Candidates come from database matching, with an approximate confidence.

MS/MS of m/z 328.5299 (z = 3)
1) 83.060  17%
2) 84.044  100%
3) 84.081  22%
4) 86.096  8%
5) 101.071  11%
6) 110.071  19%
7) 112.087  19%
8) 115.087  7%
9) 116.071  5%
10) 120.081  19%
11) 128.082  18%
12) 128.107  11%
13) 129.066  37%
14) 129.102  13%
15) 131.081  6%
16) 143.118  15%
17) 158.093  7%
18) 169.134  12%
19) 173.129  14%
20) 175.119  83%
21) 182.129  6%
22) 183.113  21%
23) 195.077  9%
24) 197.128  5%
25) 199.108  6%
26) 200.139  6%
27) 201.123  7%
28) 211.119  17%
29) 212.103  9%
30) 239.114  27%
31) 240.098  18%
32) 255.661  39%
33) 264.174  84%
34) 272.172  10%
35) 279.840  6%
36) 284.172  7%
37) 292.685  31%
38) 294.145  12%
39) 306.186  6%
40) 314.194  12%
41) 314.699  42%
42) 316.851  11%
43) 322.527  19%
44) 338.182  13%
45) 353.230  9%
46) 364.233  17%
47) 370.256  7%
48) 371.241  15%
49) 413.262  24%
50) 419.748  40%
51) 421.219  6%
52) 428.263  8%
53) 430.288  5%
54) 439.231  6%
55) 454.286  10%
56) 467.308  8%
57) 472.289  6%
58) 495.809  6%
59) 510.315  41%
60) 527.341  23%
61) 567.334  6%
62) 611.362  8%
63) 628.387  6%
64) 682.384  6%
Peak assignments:
  84.044 imm(Q-NH3)
  264.174 y(4)^2
  175.119 y(1)
  314.699 y(5)^2
  510.315 y(4)-NH3
  419.748 y(7)-NH3^2
  255.661 y(4)-NH3^2
  239.114 b(2)-H2O
  413.262 y(3)-NH3
  527.341 y(4)
  183.113 internal VT-H2O
  322.527 parent-H2O^3
  112.087 imm(R-NH3)
  240.098 b(2)-NH3
  364.233 y(6)^2
  173.129 internal VT-CO
  338.182 b(3)-H2O
  314.194 y(2)-NH3
  169.134 internal PV-CO
  101.071 a(1)
  353.230 internal PVR
  611.362 y(5)-NH3
  428.263 y(7)^2
  158.093 y(1)-NH3
  201.123 internal VT
  199.108 internal TP
  306.186 y(5)-NH3^2
  439.231 b(4)-H2O
  628.387 y(5)
  197.128 internal PV
  430.288 y(3)
Matches:
* QQVTPVRR: 0.99
Error: +0.7 ppm
Matched intensity: 65%
Backbone bonds with an ion: 6 of 7
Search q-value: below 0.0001
From protein: Endonuclease/exonuclease/phosphatase family protein (TGME49_249030, A0A125YSS0)
Protein positions: 16-23

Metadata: The origin of the sample is Toxoplasma gondii ME49. Conditions of this sample: strain: ME49; extract: in-gel tryptic digest. Proteolysis was carried out with trypsin. For these measurements the instrument was Orbitrap Eclipse.